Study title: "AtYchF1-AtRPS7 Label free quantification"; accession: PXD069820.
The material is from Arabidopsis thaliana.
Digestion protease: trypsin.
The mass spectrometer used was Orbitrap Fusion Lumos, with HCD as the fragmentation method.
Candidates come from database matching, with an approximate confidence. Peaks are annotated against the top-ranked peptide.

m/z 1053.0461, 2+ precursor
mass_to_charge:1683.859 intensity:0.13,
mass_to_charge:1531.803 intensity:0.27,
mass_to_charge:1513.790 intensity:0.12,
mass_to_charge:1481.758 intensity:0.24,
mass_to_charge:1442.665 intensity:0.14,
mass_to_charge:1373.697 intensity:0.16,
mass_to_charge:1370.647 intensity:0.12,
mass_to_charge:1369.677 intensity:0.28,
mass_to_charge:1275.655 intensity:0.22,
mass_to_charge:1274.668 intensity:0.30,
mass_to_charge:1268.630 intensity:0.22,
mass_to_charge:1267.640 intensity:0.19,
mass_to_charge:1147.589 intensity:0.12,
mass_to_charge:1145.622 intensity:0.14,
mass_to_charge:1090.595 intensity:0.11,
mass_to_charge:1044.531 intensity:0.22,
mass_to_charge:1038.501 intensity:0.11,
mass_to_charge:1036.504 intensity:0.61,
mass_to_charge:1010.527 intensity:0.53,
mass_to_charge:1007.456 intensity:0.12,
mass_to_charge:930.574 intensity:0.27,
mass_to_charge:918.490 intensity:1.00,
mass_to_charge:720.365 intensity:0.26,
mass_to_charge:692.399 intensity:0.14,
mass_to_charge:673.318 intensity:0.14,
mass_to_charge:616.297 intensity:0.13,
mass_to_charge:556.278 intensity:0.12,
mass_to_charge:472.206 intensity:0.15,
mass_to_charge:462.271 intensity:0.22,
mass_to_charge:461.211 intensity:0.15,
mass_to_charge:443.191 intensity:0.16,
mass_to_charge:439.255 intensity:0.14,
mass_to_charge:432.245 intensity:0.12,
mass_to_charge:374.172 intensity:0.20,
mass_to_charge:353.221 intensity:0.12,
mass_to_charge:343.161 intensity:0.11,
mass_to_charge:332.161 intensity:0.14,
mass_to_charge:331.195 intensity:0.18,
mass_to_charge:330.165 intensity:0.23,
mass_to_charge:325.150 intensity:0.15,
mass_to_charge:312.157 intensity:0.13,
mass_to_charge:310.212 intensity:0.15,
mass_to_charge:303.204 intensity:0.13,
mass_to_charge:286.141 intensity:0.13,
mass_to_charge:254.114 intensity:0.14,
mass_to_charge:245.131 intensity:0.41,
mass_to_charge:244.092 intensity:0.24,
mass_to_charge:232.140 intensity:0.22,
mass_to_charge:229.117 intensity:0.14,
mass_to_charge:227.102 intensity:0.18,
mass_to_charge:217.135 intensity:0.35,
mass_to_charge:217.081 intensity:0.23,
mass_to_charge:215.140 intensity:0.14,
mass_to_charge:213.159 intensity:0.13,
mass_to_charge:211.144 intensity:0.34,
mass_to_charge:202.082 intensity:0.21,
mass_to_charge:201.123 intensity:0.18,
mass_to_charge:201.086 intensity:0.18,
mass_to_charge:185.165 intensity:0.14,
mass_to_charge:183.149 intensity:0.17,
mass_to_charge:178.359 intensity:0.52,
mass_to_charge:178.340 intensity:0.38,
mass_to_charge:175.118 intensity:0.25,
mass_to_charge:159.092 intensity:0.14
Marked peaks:
303.204,y3 +GVK
432.245,y4 +E
692.399,y6 +FI
918.490,y8 +PE
1145.622,y10 +NI
1274.668,y11 +E
1531.803,y14 +GTV
245.131,b2 +ML
332.161,b3 +S
461.211,b4 +E
1513.790,y14-H2O
443.191,b4-H2O
556.278,b5-H2O
1267.640,b12-NH3
217.135,a2
1044.531,parent-NH3^2+
286.141,int EGV
312.157,int LSE-H2O
325.150,int VEN-H2O
330.165,int LSE
343.161,int VEN
374.172,int PEF
616.297,int PEFIE
673.318,int PEFIEG
Putative peptide: MLSEIGTVENIPEFIEGVK
Certainty: secure
Modifications: none; Monoisotopic mass: 2104.0762 Da; Precursor error: +0.7 ppm; Intensity explained: 38%; Backbone bonds with an ion: 10 of 18; Measured neutral mass: 2104.078 Da; Residues whose order the peaks leave open: M1-L2, G6-V8, N10-I11, P12-E13, F14-I15, G17-K19